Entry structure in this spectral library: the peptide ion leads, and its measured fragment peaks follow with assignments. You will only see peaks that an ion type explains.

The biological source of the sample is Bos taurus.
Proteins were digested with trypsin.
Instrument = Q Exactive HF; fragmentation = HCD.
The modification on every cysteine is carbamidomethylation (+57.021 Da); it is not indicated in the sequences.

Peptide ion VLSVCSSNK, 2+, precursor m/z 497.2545
147.1125;125 <y1>,
185.1648;637 <a2>,
213.1604;218 <b2>,
261.1554;53 <y2>,
348.1851;56 <y3>,
435.2157;102 <y4>,
595.2540;216 <y5>,
694.3207;99 <y6>,
763.3356;51 <y7-H2O>,
781.3513;999 <y7>,
894.4273;113 <y8>
Conf.: high

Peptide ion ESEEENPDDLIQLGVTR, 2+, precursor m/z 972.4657
175.1184;60 <y1>,
241.0807;123 <internal-EE-H2O>,
259.0922;158 <internal-EE>,
276.1649;135 <y2>,
328.1135;149 <b3-H2O>,
346.1214;85 <b3>,
432.2538;326 <y4>,
457.1576;112 <b4-H2O>,
475.1668;77 <b4>,
545.3372;211 <y5>,
673.3942;340 <y6>,
786.4837;149 <y7>,
899.5660;114 <y8>,
1129.6171;110 <y10>,
1226.6729;999 <y11>,
1340.7235;326 <y12>
Conf.: high